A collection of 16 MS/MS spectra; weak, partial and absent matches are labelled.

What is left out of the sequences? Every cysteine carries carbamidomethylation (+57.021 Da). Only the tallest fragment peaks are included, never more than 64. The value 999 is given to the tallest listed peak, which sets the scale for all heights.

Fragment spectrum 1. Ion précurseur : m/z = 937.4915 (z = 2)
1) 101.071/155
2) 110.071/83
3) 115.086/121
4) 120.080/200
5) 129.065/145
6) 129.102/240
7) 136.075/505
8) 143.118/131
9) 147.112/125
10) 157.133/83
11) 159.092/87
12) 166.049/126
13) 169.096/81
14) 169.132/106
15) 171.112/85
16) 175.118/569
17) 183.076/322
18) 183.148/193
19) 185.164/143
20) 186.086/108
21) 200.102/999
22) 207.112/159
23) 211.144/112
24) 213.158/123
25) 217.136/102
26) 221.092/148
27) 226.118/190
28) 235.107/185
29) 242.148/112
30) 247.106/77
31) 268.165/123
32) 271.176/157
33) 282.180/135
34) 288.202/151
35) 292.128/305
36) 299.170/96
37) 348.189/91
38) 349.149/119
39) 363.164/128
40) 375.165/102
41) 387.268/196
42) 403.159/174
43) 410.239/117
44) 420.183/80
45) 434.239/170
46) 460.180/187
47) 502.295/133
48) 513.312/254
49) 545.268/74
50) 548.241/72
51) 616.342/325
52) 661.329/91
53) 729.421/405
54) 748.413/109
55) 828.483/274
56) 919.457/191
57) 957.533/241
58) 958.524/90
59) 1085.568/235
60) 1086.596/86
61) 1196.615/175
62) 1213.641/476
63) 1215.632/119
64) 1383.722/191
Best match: AQYGAGIQQEVINDVIR (confidence 99%)
Molecular formula: C81H132N24O27; Calculated mass: 1872.9694 Da; Precursor mass error: -0.5 ppm; Bonds covered: 14 of 16; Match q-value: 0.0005
Peak assignments:
101.07: immonium Q
129.07: GA internal
136.08: immonium Y
143.12: GI-CO internal
171.11: GI internal
175.12: y1
183.08: b2-NH3
185.16: VI-CO internal
186.09: GAG internal
200.10: b2
213.16: VI internal
221.09: YG internal
242.15: IQ internal
271.18: y2-NH3
288.20: y2
292.13: QY internal
299.17: GIQ internal
349.15: QYG internal
363.16: b3
387.27: y3
403.16: b4-NH3
420.18: b4
502.30: y4
548.24: b6
616.34: y5
661.33: b7
729.42: y6
828.48: y7
957.53: y8
1085.57: y9
1196.62: y10-NH3
1213.64: y10

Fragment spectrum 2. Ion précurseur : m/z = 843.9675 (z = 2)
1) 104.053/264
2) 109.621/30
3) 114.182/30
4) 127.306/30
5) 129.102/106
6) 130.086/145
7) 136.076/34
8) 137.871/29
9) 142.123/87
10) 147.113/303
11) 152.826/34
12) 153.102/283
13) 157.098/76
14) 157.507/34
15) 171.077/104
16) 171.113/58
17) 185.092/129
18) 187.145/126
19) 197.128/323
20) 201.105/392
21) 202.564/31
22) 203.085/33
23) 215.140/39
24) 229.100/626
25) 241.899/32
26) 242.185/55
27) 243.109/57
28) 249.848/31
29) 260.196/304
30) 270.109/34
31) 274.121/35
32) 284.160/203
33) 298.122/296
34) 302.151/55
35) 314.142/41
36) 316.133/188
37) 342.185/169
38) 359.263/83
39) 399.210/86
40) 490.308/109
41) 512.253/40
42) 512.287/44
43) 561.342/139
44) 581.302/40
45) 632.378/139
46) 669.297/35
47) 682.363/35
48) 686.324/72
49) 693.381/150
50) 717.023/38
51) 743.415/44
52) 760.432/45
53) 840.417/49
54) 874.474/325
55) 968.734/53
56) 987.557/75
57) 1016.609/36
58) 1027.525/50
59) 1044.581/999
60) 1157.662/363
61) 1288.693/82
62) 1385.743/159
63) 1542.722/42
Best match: ITSPMLGLNQAAMVLK (confidence 99%)
Molecular formula: C74H131N19O21S2; Calculated mass: 1685.9208 Da; Precursor mass error: -0.2 ppm; Bonds covered: 14 of 15; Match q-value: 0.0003
Peak assignments:
104.05: immonium M
129.10: y1-H2O
130.09: y1-NH3
147.11: y1
157.10: SP-CO internal
171.11: LG internal
185.09: SP internal
187.15: a2
197.13: b2-H2O
201.11: PM-CO internal
203.09: AM internal
215.14: b2
229.10: PM internal
242.19: y2-H2O
243.11: NQ internal
260.20: y2
274.12: AAM internal
284.16: b3-H2O
298.12: SPM-H2O internal
302.15: MLG internal
314.14: NQA internal
316.13: SPM internal
342.19: PML internal
359.26: y3
490.31: y4
512.25: b5-H2O
512.29: PMLGL internal
561.34: y5
632.38: y6
682.36: b7-H2O
693.38: y13 2+
743.42: y7-NH3
760.43: y7
874.47: y8
987.56: y9
1044.58: y10
1157.66: y11
1288.69: y12
1385.74: y13

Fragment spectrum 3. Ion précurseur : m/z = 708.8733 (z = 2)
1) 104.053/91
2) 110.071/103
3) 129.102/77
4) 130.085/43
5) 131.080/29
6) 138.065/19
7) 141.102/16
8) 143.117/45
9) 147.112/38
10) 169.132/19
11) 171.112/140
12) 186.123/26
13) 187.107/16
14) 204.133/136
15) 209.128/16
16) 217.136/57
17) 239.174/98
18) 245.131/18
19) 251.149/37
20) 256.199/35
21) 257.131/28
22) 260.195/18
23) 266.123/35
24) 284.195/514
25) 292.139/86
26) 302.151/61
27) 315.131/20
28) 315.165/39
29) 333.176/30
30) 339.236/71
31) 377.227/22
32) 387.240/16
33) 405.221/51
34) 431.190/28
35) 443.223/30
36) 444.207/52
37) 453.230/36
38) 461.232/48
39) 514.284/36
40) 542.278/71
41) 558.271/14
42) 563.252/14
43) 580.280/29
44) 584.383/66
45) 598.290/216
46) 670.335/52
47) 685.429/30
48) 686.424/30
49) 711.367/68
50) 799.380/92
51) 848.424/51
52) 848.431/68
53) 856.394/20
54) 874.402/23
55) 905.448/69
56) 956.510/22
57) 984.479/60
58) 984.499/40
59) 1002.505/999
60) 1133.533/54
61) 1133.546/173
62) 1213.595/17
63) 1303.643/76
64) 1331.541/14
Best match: IGIMPGHIHQEGK (confidence 99%)
Molecular formula: C62H101N19O17S; Calculated mass: 1415.7344 Da; Precursor mass error: -1.6 ppm; Bonds covered: 12 of 12; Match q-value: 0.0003
Peak assignments:
104.05: immonium M
110.07: immonium H
129.10: y1-H2O
130.09: y1-NH3
143.12: a2
147.11: y1
171.11: b2
186.12: y2-H2O
187.11: y2-NH3
204.13: y2
217.14: IM-CO internal
245.13: IM internal
251.15: HI internal
256.20: a3
266.12: HQ internal
284.20: b3
292.14: PGH internal
302.15: GIM internal
315.17: y3-H2O
333.18: y3
405.22: PGHI internal
443.22: y4-H2O
444.21: y4-NH3
453.23: y8 2+
461.23: y4
542.28: PGHIH internal
558.27: y10-H2O 2+
580.28: y5-H2O
598.29: y5
670.34: PGHIHQ internal
711.37: y6
848.43: y7
905.45: y8
956.51: b9
984.50: y9-H2O
1002.51: y9
1133.55: y10
1213.60: b11
1303.64: y12

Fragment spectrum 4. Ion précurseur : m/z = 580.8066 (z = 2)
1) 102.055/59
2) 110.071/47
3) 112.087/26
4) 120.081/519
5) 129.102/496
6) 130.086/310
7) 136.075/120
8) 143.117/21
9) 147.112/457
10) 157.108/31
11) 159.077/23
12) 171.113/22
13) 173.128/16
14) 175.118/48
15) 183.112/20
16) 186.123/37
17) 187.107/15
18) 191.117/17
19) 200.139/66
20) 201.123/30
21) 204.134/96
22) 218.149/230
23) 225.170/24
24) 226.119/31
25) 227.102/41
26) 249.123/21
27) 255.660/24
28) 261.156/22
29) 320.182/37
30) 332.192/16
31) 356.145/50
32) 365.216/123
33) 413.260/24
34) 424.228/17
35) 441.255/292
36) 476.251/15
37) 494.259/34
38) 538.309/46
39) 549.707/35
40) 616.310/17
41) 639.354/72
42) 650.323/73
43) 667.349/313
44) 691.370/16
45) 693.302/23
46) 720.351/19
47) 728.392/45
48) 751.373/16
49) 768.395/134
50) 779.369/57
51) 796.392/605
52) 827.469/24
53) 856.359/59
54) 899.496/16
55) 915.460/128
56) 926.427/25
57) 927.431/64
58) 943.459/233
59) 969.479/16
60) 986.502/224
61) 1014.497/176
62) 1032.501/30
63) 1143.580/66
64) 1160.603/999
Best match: RLGNPEEFAK (confidence 95%)
Molecular formula: C51H81N15O16; Calculated mass: 1159.5986 Da; Precursor mass error: +0.1 ppm; Bonds covered: 6 of 9; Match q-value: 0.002
Peak assignments:
102.06: immonium E
112.09: immonium R-NH3
120.08: immonium F
129.10: y1-H2O
130.09: y1-NH3
143.12: LG-CO internal
147.11: y1
171.11: LG internal
200.14: y2-H2O
201.12: y2-NH3
218.15: y2
227.10: PE internal
356.15: PEE internal
365.22: y3
413.26: a4
424.23: b4-NH3
441.26: b4
476.25: y4-H2O
494.26: y4
538.31: b5
639.35: a6
650.32: b6-NH3
667.35: b6
720.35: y6
768.40: a7
779.37: b7-NH3
796.39: b7
915.46: a8
926.43: b8-NH3
943.46: b8
986.50: a9
1014.50: b9
1160.60: parent

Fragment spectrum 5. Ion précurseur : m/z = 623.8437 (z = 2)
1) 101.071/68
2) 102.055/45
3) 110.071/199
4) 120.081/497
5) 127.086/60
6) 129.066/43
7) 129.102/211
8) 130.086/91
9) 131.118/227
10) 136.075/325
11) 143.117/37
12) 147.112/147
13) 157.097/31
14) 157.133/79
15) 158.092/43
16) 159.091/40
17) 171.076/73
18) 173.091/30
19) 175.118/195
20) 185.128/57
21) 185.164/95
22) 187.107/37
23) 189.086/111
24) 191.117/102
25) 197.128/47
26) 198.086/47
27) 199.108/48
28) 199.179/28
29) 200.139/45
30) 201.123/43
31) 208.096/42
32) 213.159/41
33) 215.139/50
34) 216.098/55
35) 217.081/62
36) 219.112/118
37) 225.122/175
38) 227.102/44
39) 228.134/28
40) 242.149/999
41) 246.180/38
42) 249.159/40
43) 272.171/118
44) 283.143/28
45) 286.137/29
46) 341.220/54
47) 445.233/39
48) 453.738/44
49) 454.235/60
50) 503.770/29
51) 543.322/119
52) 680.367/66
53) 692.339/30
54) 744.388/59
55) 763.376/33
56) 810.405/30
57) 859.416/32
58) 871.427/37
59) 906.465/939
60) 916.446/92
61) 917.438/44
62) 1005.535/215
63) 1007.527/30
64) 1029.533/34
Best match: IQVPETQLYR (confidence 50%)
Peak assignments:
101.07: immonium Q
102.06: immonium E
136.08: immonium Y
158.09: y1-NH3
175.12: y1
197.13: VP internal
199.11: PE-CO internal
200.14: QV-CO internal
225.12: b2-NH3
227.10: PE internal
228.13: QV internal
242.15: b2
341.22: b3
453.74: y7 2+
680.37: y5
906.47: y7
1005.54: y8

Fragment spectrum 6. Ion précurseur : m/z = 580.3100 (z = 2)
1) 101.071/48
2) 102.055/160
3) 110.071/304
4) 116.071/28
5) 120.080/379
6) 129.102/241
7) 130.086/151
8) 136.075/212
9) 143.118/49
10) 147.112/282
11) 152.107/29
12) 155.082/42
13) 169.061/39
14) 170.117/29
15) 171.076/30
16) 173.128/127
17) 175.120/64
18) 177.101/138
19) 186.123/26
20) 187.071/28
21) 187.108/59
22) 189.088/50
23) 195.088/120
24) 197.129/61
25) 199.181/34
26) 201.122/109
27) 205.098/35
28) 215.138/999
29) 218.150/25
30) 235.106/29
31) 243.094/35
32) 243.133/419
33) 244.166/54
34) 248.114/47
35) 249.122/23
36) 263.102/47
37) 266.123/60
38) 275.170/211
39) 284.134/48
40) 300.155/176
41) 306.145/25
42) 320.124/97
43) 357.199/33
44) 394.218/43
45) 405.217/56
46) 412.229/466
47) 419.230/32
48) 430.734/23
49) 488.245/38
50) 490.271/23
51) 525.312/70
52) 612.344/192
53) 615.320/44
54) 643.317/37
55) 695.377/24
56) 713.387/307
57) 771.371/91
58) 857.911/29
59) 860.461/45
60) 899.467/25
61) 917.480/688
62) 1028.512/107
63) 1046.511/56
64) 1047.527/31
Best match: LEGFTSIHGAK (confidence 99%)
Molecular formula: C52H82N14O16; Calculated mass: 1158.6033 Da; Precursor mass error: +1.8 ppm; Bonds covered: 9 of 10; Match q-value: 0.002
Peak assignments:
102.06: immonium E
110.07: immonium H
120.08: immonium F
129.10: y1-H2O
130.09: y1-NH3
147.11: y1
169.06: EG-H2O internal
171.08: TS-H2O internal
177.10: GF-CO internal
187.07: EG internal
189.09: TS internal
195.09: HG internal
201.12: y2-NH3
205.10: GF internal
215.14: a2
218.15: y2
243.13: b2
249.12: FT internal
266.12: HGA internal
275.17: y3
300.16: b3
306.15: GFT internal
357.20: y7 2+
394.22: y4-H2O
412.23: y4
430.73: y8 2+
525.31: y5
612.34: y6
695.38: y7-H2O
713.39: y7
860.46: y8
899.47: y9-H2O
917.48: y9
1028.51: y10-H2O

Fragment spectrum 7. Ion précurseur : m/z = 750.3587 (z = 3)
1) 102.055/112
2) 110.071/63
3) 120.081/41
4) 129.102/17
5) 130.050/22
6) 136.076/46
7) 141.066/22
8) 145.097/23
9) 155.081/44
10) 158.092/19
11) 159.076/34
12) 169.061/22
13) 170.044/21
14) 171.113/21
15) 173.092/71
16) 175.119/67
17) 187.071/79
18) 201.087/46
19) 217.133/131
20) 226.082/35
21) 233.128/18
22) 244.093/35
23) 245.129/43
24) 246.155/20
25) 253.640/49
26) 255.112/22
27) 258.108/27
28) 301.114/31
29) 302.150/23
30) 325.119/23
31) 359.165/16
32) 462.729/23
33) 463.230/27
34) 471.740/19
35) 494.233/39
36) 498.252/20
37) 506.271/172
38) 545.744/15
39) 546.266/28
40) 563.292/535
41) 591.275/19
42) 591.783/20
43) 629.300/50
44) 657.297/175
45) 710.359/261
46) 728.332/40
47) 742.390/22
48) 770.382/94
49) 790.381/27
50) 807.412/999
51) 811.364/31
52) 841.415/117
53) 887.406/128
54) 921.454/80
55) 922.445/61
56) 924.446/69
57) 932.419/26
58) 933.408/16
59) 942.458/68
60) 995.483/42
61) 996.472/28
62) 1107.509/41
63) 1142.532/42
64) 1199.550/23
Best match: unidentified

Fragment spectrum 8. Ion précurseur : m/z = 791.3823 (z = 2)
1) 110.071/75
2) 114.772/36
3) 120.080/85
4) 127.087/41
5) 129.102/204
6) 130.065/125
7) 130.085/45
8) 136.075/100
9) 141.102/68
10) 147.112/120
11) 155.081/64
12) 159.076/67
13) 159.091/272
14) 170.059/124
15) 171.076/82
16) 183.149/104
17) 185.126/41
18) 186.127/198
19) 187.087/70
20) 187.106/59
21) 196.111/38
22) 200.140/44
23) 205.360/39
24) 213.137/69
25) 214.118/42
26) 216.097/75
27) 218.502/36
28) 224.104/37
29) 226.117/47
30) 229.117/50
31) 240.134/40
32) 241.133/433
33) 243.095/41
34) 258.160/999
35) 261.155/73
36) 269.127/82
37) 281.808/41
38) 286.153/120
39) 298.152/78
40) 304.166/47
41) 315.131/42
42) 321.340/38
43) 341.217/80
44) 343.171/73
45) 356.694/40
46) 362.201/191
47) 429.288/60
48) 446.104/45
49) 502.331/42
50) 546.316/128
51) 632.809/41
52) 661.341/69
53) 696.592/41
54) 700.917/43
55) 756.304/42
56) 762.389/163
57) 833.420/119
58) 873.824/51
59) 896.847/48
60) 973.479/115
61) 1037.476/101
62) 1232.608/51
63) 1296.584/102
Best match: no peptide assigned

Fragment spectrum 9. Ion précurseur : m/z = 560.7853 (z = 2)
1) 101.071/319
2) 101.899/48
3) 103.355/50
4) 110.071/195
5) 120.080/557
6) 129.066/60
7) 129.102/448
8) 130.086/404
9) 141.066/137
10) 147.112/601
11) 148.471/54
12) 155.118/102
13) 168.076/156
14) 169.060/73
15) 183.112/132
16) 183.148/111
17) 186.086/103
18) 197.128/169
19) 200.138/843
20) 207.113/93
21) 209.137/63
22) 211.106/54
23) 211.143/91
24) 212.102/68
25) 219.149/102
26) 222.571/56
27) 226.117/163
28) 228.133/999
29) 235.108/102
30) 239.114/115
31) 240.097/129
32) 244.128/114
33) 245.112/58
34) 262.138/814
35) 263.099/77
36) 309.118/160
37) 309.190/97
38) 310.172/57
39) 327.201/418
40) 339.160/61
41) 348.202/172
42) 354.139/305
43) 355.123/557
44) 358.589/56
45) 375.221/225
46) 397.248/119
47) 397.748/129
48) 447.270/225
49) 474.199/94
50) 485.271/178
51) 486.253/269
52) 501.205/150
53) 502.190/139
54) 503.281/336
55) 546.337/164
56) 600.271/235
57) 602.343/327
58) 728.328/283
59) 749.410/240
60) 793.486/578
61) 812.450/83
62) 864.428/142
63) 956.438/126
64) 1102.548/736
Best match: QGADFVQIDK (confidence 99%)
Molecular formula: C49H77N13O17; Calculated mass: 1119.5560 Da; Precursor mass error: +0.0 ppm; Bonds covered: 8 of 9; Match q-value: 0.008
Peak assignments:
101.07: a1
120.08: immonium F
129.07: GA internal
129.10: y1-H2O
130.09: y1-NH3
147.11: y1
168.08: b2-H2O
169.06: b2-NH3
186.09: b2
200.14: VQ-CO internal
228.13: VQ internal
235.11: DF-CO internal
239.11: b3-H2O
240.10: b3-NH3
244.13: y2-H2O
245.11: y2-NH3
262.14: y2
263.10: DF internal
354.14: b4-H2O
355.12: b4-NH3
375.22: y3
485.27: y4-H2O
486.25: y4-NH3
501.21: b5-H2O
502.19: b5-NH3
503.28: y4
600.27: b6-H2O
602.34: y5
728.33: b7-H2O
749.41: y6
864.43: y7
956.44: b9-H2O

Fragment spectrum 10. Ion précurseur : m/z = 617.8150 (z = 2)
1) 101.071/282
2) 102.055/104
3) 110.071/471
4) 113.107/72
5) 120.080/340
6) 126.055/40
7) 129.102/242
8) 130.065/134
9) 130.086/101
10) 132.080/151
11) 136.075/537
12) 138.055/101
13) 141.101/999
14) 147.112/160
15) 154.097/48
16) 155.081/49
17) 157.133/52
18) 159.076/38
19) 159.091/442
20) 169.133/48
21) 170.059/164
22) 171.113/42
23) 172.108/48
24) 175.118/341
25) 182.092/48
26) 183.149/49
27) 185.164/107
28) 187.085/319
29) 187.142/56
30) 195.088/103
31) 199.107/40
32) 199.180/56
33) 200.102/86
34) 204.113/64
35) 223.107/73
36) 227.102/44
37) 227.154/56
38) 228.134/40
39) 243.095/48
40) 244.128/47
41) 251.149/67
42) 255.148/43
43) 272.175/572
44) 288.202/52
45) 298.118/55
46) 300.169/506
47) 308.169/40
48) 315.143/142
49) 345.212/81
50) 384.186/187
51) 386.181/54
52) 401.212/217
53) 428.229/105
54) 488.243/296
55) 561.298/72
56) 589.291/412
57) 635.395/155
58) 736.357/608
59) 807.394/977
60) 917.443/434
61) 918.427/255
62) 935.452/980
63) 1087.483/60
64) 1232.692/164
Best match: LWQAFTSPER (confidence 98%)
Molecular formula: C57H83N15O16; Calculated mass: 1233.6142 Da; Precursor mass error: +1.0 ppm; Bonds covered: 7 of 9; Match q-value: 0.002
Peak assignments:
101.07: immonium Q
102.06: immonium E
120.08: immonium F
159.09: immonium W
172.11: QA-CO internal
175.12: y1
199.11: PE-CO internal
200.10: QA internal
227.10: PE internal
272.18: a2
300.17: b2
315.14: WQ internal
384.19: y3-NH3
386.18: WQA internal
401.21: y3
428.23: b3
488.24: y4
589.29: y5
736.36: y6
807.39: y7
917.44: y8-H2O
918.43: y8-NH3
935.45: y8

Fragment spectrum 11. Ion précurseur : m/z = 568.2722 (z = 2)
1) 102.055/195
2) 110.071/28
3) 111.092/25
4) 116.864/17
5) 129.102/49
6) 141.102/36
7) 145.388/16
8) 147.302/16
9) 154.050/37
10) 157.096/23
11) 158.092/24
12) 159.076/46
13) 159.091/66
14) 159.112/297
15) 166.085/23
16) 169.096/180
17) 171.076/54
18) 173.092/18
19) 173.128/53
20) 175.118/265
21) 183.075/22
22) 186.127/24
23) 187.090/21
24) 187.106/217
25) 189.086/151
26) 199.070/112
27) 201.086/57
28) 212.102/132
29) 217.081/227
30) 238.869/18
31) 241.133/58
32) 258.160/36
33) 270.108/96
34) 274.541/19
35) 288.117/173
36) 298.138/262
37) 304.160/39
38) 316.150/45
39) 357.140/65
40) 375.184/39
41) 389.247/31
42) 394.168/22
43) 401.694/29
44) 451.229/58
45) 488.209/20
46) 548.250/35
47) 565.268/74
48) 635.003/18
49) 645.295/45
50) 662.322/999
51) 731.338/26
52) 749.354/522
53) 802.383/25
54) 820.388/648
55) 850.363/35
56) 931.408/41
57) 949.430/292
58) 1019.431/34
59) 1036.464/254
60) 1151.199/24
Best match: VSEASPNFER (confidence 99%)
Molecular formula: C48H74N14O18; Calculated mass: 1134.5306 Da; Precursor mass error: -0.6 ppm; Bonds covered: 9 of 9; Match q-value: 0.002
Peak assignments:
102.06: immonium E
158.09: y1-NH3
159.08: AS internal
159.11: a2
169.10: b2-H2O
173.09: EA-CO internal
175.12: y1
183.08: EA-H2O internal
187.11: b2
189.09: SE-CO internal
199.07: SE-H2O internal
201.09: EA internal
212.10: PN internal
217.08: SE internal
270.11: SEA-H2O internal
288.12: SEA internal
298.14: b3-H2O
304.16: y2
316.15: b3
375.18: y6 2+
401.69: y7-H2O 2+
451.23: y3
488.21: PNFE internal
548.25: y4-NH3
565.27: y4
645.30: y5-NH3
662.32: y5
731.34: y6-H2O
749.35: y6
802.38: y7-H2O
820.39: y7
949.43: y8
1019.43: y9-NH3
1036.46: y9

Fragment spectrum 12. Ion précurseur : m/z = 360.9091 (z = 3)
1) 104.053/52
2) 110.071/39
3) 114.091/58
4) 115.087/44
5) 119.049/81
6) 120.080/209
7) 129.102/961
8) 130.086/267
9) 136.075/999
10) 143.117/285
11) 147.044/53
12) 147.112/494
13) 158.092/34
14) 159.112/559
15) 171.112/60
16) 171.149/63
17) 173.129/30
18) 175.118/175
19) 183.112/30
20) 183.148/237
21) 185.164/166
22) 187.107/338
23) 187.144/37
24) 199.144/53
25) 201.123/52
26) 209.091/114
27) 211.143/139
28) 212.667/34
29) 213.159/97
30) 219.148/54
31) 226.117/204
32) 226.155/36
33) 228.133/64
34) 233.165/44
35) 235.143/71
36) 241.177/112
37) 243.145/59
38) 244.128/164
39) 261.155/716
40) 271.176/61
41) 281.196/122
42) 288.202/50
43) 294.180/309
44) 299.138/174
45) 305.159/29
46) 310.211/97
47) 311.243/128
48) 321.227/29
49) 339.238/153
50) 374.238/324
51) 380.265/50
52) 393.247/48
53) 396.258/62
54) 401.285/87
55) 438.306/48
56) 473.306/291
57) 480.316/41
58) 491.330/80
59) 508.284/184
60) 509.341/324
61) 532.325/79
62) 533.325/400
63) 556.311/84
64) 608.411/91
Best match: GLKPIVVINK (confidence 98%)
Molecular formula: C51H93N13O12; Calculated mass: 1079.7067 Da; Precursor mass error: -1.1 ppm; Bonds covered: 7 of 9; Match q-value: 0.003
Peak assignments:
129.10: y1-H2O
130.09: y1-NH3
143.12: a2
147.11: y1
171.11: b2
243.15: y2-H2O
244.13: y2-NH3
261.16: y2
281.20: b3-H2O
310.21: PIV internal
339.24: LKP internal
374.24: y3
396.26: b4
438.31: KPIV internal
473.31: y4
491.33: b5-H2O
509.34: b5
608.41: b6

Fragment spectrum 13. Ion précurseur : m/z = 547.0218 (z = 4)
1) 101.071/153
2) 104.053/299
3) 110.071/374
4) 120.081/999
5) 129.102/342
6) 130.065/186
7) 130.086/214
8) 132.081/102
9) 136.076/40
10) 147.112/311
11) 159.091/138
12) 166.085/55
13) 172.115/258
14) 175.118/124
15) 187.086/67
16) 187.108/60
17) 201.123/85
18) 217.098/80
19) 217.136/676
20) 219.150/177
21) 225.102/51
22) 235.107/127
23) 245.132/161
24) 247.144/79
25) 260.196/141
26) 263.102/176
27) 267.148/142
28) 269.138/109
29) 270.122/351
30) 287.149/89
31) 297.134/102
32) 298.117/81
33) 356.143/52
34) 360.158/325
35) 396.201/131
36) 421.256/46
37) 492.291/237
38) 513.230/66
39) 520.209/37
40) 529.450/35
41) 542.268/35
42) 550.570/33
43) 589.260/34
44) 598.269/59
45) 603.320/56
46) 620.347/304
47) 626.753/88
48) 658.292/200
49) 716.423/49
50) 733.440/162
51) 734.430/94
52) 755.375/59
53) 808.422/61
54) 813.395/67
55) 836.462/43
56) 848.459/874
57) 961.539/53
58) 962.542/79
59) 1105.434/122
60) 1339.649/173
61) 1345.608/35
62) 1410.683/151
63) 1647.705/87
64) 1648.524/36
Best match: QWVFDVAHNDHGMQFLLK (confidence 90%)
Molecular formula: C101H145N27O26S; Calculated mass: 2184.0575 Da; Precursor mass error: +0.3 ppm; Bonds covered: 8 of 17; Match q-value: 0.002
Peak assignments:
101.07: a1
104.05: immonium M
110.07: immonium H
120.08: immonium F
129.10: y1-H2O
130.09: y1-NH3
147.11: y1
159.09: immonium W
260.20: y2
287.15: a2
297.13: b2-H2O
298.12: b2-NH3
396.20: b3-H2O
513.23: b13 3+
542.27: y14 3+
598.27: b10-NH3 2+
658.29: b5-H2O
755.38: y13 2+
836.46: y7
1339.65: y11
1410.68: y12
1647.71: b14-H2O

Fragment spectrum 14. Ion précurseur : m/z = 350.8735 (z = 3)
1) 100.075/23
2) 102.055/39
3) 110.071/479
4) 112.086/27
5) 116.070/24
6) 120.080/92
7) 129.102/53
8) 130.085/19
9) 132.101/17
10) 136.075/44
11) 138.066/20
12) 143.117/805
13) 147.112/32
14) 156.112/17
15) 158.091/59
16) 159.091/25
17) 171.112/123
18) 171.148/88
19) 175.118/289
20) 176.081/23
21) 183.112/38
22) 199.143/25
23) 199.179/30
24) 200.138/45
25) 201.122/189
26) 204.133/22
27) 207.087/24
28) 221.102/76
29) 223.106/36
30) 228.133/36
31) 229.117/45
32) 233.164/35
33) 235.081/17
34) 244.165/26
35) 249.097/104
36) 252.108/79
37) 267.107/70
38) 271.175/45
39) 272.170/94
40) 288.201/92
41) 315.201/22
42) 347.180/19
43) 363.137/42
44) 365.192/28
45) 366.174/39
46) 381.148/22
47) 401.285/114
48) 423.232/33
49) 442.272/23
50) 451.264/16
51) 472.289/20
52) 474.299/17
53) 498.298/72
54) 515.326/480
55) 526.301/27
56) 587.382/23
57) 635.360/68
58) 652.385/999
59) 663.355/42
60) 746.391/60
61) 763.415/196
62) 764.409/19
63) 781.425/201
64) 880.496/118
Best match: AVVEHNLLR (confidence 99%)
Molecular formula: C46H79N15O13; Calculated mass: 1049.5982 Da; Precursor mass error: +0.5 ppm; Bonds covered: 7 of 8; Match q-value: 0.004
Peak assignments:
102.06: immonium E
110.07: immonium H
112.09: immonium R-NH3
143.12: a2
158.09: y1-NH3
171.11: b2
171.15: VV-CO internal
175.12: y1
199.14: VV internal
200.14: NL-CO internal
201.12: VE-CO internal
228.13: NL internal
229.12: VE internal
249.10: EH-H2O internal
252.11: HN internal
267.11: EH internal
271.18: y2-NH3
288.20: y2
363.14: EHN-H2O internal
365.19: HNL internal
366.17: VEH internal
381.15: EHN internal
401.29: y3
498.30: y4-NH3
515.33: y4
635.36: y5-NH3
652.39: y5
781.43: y6
880.50: y7

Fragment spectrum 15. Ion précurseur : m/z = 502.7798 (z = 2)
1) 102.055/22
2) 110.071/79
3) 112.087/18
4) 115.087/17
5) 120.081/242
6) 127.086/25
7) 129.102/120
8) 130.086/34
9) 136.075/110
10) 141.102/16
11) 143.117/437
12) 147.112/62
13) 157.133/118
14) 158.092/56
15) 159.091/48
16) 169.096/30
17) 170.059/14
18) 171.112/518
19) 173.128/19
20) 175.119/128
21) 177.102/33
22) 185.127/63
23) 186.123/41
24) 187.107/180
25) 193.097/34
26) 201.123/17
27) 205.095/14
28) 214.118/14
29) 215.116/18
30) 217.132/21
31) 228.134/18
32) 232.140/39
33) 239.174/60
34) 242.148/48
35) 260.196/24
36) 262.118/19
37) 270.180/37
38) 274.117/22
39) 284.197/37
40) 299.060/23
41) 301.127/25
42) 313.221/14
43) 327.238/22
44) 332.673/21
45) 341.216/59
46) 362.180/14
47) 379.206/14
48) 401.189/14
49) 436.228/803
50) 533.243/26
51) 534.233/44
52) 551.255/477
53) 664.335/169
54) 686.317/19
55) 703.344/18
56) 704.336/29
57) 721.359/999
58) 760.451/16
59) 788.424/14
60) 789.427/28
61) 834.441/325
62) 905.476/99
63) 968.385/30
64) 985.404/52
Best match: [Acetyl]-KILGDGFGR (confidence 50%); alternatively [Acetyl]-KILDGGFGR (confidence 20%)
Peak assignments (best match):
112.09: immonium R-NH3
120.08: immonium F
143.12: a1
158.09: y1-NH3
171.11: b1
175.12: y1
177.10: GF-CO internal
205.10: GF internal
215.12: y2-NH3
232.14: y2
262.12: GFG internal
284.20: b2
362.18: y3-NH3
379.21: y3
436.23: y4
533.24: y5-H2O
534.23: y5-NH3
551.26: y5
703.34: y7-H2O
704.34: y7-NH3
721.36: y7
834.44: y8

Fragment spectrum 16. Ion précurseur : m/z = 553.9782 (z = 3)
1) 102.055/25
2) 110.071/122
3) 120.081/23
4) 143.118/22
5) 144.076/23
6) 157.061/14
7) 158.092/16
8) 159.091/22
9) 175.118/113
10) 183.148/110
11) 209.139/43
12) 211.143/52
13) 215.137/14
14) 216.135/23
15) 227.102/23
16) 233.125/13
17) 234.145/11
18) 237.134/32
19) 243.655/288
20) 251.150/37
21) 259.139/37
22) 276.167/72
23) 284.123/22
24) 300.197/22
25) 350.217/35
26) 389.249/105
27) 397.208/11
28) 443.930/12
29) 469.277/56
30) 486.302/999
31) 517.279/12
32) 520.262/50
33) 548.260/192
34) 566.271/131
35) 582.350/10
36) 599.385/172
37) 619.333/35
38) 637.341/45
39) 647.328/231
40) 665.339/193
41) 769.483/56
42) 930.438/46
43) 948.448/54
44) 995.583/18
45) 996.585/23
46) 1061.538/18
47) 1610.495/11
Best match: not identified

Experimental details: Protease used: trypsin. Spectrometer: Q Exactive. The peak lists were processed by MaxQuant, which moves fragments of known charge to their 1+ m/z.